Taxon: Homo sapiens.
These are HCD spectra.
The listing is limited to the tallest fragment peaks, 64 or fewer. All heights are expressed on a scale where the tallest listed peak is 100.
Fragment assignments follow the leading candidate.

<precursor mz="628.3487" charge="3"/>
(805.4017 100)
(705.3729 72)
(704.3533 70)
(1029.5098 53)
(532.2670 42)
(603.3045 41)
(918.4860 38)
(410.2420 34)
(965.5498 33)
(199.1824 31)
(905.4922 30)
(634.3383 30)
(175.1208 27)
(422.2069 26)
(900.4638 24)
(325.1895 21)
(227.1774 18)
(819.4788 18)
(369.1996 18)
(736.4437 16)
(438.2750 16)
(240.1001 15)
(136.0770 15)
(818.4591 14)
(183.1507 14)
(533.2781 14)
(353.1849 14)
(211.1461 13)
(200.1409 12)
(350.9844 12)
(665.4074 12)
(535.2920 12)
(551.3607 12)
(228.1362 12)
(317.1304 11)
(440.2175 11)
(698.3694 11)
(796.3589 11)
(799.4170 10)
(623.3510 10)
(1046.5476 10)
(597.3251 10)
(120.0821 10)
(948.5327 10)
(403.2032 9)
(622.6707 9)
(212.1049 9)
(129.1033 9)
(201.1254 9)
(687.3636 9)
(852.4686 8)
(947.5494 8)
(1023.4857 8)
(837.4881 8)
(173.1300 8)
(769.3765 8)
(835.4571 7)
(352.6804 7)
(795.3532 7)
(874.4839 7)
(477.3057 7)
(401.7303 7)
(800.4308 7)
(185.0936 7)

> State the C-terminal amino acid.
R, that is, arginine.

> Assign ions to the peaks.
175.1208 (y1), 369.1996 (y3), 532.2670 (y4), 603.3045 (y5), 704.3533 (y6), 352.6804 (y6^2+), 805.4017 (y7), 403.2032 (y7^2+), 918.4860 (y8), 1046.5476 (y9), 211.1461 (b2), 438.2750 (b4), 551.3607 (b5), 665.4074 (b6), 736.4437 (b7), 837.4881 (b8), 965.5498 (b9), 819.4788 (b8-H2O), 183.1507 (a2), 622.6707 (prec-NH3^3+), 200.1409 (internal IN-CO), 228.1362 (internal IN), 325.1895 (internal PIN), 136.0770 (imm(Y))

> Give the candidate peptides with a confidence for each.
LPININATQITTAYGHR
Match probability: 98%